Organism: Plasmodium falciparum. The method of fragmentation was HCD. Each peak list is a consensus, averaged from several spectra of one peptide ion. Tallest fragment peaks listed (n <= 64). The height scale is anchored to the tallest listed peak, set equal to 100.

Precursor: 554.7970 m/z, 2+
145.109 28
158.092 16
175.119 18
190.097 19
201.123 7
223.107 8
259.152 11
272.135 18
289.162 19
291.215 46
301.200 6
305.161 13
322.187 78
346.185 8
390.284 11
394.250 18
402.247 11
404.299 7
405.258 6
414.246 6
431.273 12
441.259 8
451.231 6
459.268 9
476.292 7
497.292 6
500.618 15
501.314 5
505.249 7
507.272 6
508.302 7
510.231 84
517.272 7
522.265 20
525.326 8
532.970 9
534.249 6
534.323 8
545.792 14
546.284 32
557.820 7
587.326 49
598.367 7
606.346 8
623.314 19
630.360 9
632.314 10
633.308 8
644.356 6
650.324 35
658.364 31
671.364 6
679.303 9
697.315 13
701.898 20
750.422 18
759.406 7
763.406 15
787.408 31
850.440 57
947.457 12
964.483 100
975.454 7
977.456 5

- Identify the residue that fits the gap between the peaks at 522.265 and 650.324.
  The spacing comes out at 128.059. That corresponds to glutamine (Q), residue mass 128.059.

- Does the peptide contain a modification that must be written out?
  Yes. To report: an iTRAQ 4-plex tag on the N-terminus.

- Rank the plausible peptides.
  [iTRAQ4plex]-NSLQAEFR
Est. probability: 0.99

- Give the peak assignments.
  tag ion at 145.109, y1-NH3 at 158.092, y1 at 175.119, int(SL) at 201.123, b1 at 259.152, y2-NH3 at 305.161, y2 at 322.187, b2 at 346.185, a3 at 431.273, b3-H2O at 441.259, y3 at 451.231, b3 at 459.268, y4 at 522.265, p-H2O²⁺ at 545.792, p-NH3²⁺ at 546.284, b4 at 587.326, a5 at 630.360, y5-H2O at 632.314, y5-H2O isotope at 633.308, y5 at 650.324, b5 at 658.364, a6 at 759.406, y6 at 763.406, b6 at 787.408, y7 at 850.440